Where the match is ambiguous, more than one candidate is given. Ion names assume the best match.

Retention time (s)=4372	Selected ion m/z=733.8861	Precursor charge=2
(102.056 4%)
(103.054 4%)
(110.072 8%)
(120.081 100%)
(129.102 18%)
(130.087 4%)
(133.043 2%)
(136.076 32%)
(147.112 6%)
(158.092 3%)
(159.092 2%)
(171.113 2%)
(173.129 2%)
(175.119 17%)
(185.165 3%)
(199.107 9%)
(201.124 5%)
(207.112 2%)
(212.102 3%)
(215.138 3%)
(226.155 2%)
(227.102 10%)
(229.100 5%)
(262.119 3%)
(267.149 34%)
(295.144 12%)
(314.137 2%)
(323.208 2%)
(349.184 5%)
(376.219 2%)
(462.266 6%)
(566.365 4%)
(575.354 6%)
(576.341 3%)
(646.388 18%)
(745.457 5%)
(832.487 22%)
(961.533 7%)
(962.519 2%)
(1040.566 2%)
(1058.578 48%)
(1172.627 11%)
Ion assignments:
y1 175.119
y3 349.184
y4 462.266
y5 575.354
y6 646.388
y7 745.457
y8 832.487
y9 961.533
y10 1058.578
y11 1172.627
b2 295.144
y1-NH3 158.092
y10-H2O 1040.566
a2 267.149
internal-VA 171.113
internal-LS-CO 173.129
internal-PE-CO 199.107
internal-LS 201.124
internal-NP 212.102
internal-PE 227.102
internal-FN 262.119
internal-PES 314.137
E immonium 102.056
F immonium 120.081
Possible identities:
- FFNPESVALLSSR (almost certain, 99%)
Modifications: none
Theoretical neutral mass: 1465.7565 Da
Precursor error: +0.8 ppm
Bonds covered: 10 of 12
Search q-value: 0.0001
Observed mass: 1465.758 Da
Order not shown by the fragments: none

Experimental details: The sample was obtained from Arabidopsis thaliana. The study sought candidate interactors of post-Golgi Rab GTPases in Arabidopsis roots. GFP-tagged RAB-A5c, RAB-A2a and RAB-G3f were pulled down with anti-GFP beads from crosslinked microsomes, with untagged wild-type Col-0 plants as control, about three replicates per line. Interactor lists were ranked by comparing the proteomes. Sample details: strain: Col-0; material: roots; treatment: naphthyl acetic acid; dose: 5 µM; time: 3 days after treatment (17 days growth); medium: 0.3x Murashige and Skoog, 1% sucrose, liquid; extract: anti-GFP co-immunoprecipitation of crosslinked microsomes. The peptides come from proteins digested with trypsin. Recorded on Q Exactive.